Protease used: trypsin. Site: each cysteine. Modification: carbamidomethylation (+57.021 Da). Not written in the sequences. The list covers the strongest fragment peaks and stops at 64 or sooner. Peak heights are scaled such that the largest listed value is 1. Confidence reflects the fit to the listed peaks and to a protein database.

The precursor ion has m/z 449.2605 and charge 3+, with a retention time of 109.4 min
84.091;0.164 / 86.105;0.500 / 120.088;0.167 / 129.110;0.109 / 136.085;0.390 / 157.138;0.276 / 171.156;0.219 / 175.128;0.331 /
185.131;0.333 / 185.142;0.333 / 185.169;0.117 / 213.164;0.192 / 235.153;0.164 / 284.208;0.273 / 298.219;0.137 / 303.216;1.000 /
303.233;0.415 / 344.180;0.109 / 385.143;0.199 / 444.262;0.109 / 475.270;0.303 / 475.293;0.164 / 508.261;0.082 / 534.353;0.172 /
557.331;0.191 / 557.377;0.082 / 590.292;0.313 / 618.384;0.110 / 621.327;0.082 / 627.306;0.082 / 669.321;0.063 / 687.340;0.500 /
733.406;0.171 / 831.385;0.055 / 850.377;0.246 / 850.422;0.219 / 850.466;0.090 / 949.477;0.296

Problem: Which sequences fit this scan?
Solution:
* IALVVYPDGDKR, confident

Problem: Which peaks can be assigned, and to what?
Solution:
303.216  y2
687.340  y6
185.131  b2
590.292  y5
475.270  y4
949.477  y8
157.138  a2
850.422  y7
475.293  int. LVVY
298.219  b3
344.180  y6++
669.321  y6-H2O

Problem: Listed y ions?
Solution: y2, y4, y5, y6, y7 and y8.